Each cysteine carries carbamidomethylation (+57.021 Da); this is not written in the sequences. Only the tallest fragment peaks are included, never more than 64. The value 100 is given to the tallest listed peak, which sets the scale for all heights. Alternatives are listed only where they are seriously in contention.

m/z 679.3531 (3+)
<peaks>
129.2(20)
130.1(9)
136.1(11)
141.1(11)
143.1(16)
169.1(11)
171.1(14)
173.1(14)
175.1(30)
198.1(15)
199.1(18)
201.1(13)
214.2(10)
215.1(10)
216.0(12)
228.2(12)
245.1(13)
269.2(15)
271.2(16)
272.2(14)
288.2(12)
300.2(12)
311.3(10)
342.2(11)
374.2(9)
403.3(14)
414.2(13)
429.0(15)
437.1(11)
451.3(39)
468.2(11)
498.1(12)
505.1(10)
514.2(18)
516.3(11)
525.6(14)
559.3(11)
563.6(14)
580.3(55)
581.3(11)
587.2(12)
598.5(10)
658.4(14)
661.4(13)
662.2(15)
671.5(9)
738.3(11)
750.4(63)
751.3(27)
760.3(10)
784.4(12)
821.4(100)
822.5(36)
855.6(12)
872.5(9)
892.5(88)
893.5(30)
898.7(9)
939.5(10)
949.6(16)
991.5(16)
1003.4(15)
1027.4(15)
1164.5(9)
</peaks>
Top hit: GASASWELAATVAAAVEYLR
Certainty: firm, 99%
Mods: none
Elemental formula: C91H142N24O29
Calculated monoisotopic mass: 2035.0375 Da
Precursor mass error: +0.0 ppm
Intensity explained: 57%
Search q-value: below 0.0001
Stretches of unproven order: G1-A2, A4-S5, W6-T11, A15-V16
Ions assigned:
b2	129.2
immonium Y	136.1
y1	175.1
b3-H2O	198.1
b3	216.0
b4-H2O	269.2
y2-NH3	271.2
y2	288.2
b5	374.2
y3	451.3
b11-H2O^2+	514.2
y4	580.3
y4 iso1	581.3
y5-H2O	661.4
y6	750.4
y6 iso1	751.3
b8-H2O or b17-H2O^2+	784.4
y7	821.4
y7 iso1	822.5
y8	892.5
y8 iso1	893.5
y9	991.5
b11-H2O	1027.4

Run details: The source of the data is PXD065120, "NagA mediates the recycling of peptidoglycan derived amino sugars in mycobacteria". Source organism: Mycolicibacterium smegmatis. Recorded for this sample: material: whole cells; medium: Middlebrook 7H9; time: mid-exponential phase (OD600 0.8); genotype: wild type. Proteins were digested with trypsin. Instrument = Orbitrap Fusion. Low-resolution MS/MS; allow 0.5 m/z on fragment masses.